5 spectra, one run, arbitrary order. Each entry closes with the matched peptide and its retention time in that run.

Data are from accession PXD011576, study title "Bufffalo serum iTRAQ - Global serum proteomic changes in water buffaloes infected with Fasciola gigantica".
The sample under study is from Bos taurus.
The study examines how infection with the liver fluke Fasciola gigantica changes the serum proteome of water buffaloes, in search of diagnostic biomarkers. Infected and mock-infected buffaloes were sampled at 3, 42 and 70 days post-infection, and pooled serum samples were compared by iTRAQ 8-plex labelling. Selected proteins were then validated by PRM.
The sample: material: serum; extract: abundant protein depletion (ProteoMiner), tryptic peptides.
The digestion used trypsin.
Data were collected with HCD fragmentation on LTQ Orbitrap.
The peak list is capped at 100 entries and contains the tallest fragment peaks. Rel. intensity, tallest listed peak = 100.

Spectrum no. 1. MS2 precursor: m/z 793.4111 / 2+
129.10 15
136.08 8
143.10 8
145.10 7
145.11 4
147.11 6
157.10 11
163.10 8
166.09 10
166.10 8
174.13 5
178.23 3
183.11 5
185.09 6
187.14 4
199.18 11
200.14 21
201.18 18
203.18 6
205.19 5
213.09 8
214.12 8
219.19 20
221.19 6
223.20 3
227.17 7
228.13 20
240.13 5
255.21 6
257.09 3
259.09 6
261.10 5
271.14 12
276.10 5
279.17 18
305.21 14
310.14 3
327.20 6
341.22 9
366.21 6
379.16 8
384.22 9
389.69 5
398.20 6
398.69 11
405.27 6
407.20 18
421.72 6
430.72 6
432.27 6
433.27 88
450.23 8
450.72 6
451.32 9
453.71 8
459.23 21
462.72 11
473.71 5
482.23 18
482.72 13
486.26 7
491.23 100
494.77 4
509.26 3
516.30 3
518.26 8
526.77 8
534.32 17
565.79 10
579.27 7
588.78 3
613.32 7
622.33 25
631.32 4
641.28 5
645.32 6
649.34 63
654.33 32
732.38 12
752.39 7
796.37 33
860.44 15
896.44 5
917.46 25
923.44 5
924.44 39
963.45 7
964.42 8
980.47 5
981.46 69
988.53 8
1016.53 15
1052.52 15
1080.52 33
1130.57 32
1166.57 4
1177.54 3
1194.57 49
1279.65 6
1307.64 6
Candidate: [iTRAQ8plex]-QTDM[Oxidation]QGVNLLF
Match confidence: 99%
Annotated peaks: 166.09: y1+; 279.17: y2+; 433.27: b1+; 534.32: b2+; 649.34: b3+; 796.37: b4+; 924.44: b5+; 981.46: b6+; 1080.52: b7+; 1194.57: b8+; 516.30: b2-H2O+; 732.38: b4-CH4SO+; 860.44: b5-CH4SO+; 917.46: b6-CH4SO+; 963.45: b6-H2O+; 1016.53: b7-CH4SO+; 1130.57: b8-CH4SO+; 1177.54: b8-NH3+; 405.27: a1+; 896.44: a5+; 1052.52: a7+; 1166.57: a8+; 271.14: internal-GVN; 327.20: internal-VNL; 384.22: internal-GVNL; 305.21: whole tag
Retention time: 58.4 min

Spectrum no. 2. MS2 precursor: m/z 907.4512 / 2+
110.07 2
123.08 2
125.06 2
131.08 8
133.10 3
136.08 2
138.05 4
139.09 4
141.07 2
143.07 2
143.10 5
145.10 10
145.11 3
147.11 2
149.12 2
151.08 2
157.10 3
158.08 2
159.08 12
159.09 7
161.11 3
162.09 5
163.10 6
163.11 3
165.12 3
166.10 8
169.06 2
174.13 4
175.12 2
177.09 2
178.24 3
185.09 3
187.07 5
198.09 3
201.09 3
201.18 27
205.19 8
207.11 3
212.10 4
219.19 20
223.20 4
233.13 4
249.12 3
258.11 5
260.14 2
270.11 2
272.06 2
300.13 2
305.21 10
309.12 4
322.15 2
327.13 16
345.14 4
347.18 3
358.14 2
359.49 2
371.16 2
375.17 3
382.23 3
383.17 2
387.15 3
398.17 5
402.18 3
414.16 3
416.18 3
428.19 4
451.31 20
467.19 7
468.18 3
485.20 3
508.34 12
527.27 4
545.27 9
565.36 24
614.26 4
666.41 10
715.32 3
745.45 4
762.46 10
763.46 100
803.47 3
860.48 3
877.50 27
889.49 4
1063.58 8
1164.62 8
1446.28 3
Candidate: SAEGASFTWNPTGGK[iTRAQ8plex]
Match confidence: 99%
Annotated peaks: 451.31: y1+; 508.34: y2+; 565.36: y3+; 666.41: y4+; 763.46: y5+; 877.50: y6+; 1063.58: y7+; 1164.62: y8+; 159.08: b2+; 345.14: b4+; 416.18: b5+; 745.45: y5-H2O+; 860.48: y6-NH3+; 141.07: b2-H2O+; 270.11: b3-H2O+; 327.13: b4-H2O+; 398.17: b5-H2O+; 485.20: b6-H2O+; 131.08: a2+; 169.06: internal-EG-H2O; 187.07: internal-EG; 201.09: internal-AE; 212.10: internal-NP; 249.12: internal-FT; 258.11: internal-AEG; 402.18: internal-TWN; 159.09: imm W
Retention time: 40.9 min

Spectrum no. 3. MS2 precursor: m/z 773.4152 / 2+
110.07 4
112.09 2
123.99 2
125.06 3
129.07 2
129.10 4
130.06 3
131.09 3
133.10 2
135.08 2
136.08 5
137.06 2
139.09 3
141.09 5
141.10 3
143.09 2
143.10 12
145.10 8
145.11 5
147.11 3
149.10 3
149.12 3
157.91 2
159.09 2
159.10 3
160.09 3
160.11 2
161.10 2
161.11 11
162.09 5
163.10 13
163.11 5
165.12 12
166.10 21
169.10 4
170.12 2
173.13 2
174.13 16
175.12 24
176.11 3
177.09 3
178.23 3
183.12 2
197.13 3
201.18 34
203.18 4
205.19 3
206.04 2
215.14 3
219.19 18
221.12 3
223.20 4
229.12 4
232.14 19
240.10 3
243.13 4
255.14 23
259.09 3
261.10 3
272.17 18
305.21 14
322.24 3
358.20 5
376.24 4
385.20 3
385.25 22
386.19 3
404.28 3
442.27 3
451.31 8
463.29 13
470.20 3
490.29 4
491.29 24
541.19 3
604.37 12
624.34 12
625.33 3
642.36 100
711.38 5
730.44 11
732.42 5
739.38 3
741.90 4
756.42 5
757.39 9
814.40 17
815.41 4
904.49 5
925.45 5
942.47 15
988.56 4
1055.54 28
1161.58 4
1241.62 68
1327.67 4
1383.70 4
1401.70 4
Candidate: [iTRAQ8plex]-WLQGN[Deamidated]QELPR
Match confidence: 99%
Annotated peaks: 175.12: y1+; 272.17: y2+; 385.25: y3+; 642.36: y5+; 757.39: y6+; 814.40: y7+; 942.47: y8+; 1055.54: y9+; 491.29: b1+; 604.37: b2+; 904.49: b5+; 1161.58: b7+; 255.14: y2-NH3+; 624.34: y5-H2O+; 625.33: y5-NH3+; 739.38: y6-H2O+; 463.29: a1+; 243.13: internal-EL; 112.09: imm R-NH3; 159.09: imm W
Retention time: 45.0 min

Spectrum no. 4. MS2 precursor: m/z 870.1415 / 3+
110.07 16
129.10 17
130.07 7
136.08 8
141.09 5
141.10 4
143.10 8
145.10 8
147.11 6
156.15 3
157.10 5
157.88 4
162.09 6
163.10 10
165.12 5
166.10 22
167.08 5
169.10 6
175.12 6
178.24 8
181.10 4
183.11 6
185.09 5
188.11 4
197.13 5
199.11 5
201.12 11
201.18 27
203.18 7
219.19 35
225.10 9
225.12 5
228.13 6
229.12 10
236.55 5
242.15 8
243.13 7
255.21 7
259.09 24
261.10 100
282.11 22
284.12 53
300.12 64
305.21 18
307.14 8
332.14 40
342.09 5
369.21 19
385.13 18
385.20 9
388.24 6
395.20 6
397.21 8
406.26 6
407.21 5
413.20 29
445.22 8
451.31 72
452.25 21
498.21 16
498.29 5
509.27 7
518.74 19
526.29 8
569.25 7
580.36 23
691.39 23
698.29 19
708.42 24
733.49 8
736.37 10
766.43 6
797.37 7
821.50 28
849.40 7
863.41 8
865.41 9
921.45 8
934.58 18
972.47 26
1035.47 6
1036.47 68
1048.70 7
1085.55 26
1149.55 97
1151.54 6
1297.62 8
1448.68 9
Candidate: [iTRAQ8plex]-M[Oxidation]GPWEDIPSDLLLLQQ[Deamidated]K[iTRAQ8plex]
Match confidence: 99%
Annotated peaks: 451.31: y1+; 580.36: y2+; 708.42: y3+; 821.50: y4+; 934.58: y5+; 452.25: b1+; 509.27: b2+; 921.45: b5+; 1036.47: b6+; 1149.55: b7+; 691.39: y3-NH3+; 972.47: b6-CH4SO+; 1085.55: b7-CH4SO+; 282.11: internal-PSD-H2O; 300.12: internal-PSD; 413.20: internal-DIPS; 526.29: internal-PSDLL; 305.21: whole tag
Retention time: 68.4 min

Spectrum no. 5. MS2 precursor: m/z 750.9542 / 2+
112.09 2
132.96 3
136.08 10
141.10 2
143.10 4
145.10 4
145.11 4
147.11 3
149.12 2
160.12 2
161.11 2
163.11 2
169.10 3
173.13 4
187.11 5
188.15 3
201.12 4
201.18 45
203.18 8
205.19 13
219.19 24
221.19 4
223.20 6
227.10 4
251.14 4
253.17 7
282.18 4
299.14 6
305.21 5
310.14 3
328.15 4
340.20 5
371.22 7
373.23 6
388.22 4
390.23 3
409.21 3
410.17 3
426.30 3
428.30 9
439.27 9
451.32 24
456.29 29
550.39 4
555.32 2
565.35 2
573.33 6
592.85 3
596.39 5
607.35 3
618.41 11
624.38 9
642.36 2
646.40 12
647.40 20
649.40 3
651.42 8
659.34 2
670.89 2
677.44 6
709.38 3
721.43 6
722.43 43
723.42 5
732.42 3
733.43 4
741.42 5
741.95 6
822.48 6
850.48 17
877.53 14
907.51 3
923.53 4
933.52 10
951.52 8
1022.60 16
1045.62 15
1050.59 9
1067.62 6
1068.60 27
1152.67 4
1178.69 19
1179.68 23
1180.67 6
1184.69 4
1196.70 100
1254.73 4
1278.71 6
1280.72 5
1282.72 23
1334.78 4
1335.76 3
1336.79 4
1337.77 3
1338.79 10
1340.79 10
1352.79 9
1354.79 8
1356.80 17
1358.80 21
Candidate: VSIRPAPETVK[iTRAQ8plex]
Match confidence: 99%
Annotated peaks: 451.32: y1+; 550.39: y2+; 651.42: y3+; 877.53: y5+; 439.27: y5++; 1045.62: y7+; 187.11: b2+; 456.29: b4+; 624.38: b6+; 721.43: b7+; 850.48: b8+; 951.52: b9+; 1050.59: b10+; 1184.69: y8-NH3+; 592.85: y8-NH3++; 649.40: y9-NH3++; 169.10: b2-H2O+; 282.18: b3-H2O+; 607.35: b6-NH3+; 933.52: b9-H2O+; 428.30: a4+; 596.39: a6+; 822.48: a8+; 923.53: a9+; 1022.60: a10+; 741.95: precursor-H2O++; 310.14: internal-PET-H2O; 328.15: internal-PET; 112.09: imm R-NH3; 305.21: whole tag
Retention time: 29.8 min